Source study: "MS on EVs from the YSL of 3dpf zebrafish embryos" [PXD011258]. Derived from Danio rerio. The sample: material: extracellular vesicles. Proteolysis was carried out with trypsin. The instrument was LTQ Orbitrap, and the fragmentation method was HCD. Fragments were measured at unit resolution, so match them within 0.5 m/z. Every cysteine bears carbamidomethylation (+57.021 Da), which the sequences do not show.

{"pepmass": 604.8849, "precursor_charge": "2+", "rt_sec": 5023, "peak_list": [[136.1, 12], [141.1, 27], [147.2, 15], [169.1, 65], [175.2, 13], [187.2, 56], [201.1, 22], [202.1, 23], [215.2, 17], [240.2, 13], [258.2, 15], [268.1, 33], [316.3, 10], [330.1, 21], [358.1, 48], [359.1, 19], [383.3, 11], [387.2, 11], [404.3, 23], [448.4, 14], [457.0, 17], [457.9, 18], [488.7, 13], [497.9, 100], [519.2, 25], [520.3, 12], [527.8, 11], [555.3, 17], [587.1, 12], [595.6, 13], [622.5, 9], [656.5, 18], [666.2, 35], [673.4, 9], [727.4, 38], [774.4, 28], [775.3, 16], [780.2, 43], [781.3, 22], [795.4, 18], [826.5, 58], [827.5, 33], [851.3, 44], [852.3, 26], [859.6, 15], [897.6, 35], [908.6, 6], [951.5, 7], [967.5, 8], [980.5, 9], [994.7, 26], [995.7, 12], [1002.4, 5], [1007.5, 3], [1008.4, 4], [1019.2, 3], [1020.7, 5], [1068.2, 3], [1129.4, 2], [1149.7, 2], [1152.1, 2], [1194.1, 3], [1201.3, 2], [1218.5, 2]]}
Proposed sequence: TLPAVATPVVLK (confident)
PTMs: none
Molecular formula: C57H101N13O15
Theoretical neutral mass: 1207.7540 Da
Precursor mass error: +1.0 ppm
Species: Danio rerio
Measured neutral mass: 1207.755 Da
Specificity: one end was not made by the enzyme
Stretches of unproven order: T1-L2, P8-L11
Peak identities:
147.2 y1
555.3 y5
656.5 y6
727.4 y7
826.5 y8
897.6 y9
994.7 y10
497.9 y10^2+
215.2 b2
383.3 b4
187.2 a2
827.5 y8 isotope
995.7 y10 isotope